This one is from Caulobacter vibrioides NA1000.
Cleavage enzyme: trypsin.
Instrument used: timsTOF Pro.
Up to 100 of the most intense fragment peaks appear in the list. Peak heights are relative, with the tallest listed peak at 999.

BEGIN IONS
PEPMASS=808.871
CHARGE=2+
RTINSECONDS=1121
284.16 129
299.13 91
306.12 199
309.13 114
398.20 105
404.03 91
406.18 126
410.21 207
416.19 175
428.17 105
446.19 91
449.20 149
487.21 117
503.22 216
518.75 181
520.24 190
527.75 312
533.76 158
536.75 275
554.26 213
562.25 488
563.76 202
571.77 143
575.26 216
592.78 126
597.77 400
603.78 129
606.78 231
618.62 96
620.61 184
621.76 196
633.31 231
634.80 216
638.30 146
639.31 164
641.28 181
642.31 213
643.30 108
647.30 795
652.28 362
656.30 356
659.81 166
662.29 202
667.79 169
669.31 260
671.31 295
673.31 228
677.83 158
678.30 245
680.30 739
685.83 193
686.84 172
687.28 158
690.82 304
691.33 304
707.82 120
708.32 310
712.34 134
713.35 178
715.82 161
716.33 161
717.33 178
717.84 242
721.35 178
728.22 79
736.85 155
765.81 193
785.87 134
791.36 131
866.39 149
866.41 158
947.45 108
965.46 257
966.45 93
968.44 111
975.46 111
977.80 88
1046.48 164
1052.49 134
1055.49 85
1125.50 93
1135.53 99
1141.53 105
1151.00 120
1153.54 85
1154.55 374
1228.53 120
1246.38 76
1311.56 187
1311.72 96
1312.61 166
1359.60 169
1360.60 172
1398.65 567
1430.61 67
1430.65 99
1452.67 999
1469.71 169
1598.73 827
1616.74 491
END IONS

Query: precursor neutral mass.
Neutral mass = 2 × (m/z − 1.00728) = 1615.727 Da.

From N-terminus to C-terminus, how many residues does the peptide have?
The peptide is 17 residues long.

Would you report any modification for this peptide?
Nope.

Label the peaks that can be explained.
306.12: y3+ | 652.28: y7+ | 1046.48: y11+ | 1359.60: y14+ | 680.30: y14++ | 1430.65: y15+ | 715.82: y15++ | 642.31: b7+ | 866.41: b9+ | 965.46: b10+ | 1052.49: b11+ | 1153.54: b12+ | 656.30: b14++ | 1398.65: b15+ | 1469.71: b16+ | 446.19: y5-H2O+ | 671.31: y14-H2O++ | 947.45: b10-H2O+ | 1135.53: b12-H2O+ | 647.30: b14-H2O++ | 690.82: b15-H2O++ | 1616.74: p+ | 716.33: y15++ 13C | 1360.60: y14+ 13C

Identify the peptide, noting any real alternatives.
SVAPDTAHSVSTSASAE (0.99)

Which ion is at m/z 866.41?
What appears at m/z 866.41 is b9+, namely the first 9 residues (SVAPDTAHS), charge 1+.

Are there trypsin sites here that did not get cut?
Zero missed sites.